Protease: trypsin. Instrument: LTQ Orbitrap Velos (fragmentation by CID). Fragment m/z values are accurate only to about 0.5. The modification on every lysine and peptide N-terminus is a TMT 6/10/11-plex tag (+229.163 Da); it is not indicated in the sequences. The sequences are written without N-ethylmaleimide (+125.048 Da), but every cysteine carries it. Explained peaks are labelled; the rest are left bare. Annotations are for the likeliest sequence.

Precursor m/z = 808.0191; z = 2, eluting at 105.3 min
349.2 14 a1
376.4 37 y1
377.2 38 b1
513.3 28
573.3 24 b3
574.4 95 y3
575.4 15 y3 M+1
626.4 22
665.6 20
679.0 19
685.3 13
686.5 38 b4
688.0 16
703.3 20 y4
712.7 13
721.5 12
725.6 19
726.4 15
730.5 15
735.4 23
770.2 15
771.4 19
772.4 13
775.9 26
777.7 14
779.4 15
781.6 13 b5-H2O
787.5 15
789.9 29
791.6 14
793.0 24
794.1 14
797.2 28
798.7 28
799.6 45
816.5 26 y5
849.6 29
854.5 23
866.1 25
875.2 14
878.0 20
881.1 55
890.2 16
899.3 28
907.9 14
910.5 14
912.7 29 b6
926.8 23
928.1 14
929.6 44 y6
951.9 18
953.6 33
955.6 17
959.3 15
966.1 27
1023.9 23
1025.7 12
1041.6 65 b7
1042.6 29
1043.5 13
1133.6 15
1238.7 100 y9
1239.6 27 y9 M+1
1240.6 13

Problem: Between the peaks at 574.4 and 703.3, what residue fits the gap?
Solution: gap=128.9; residue=glutamate (E); residue mass=129.0

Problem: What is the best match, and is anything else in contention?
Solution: FPVLILEPTK
Match probability: 99%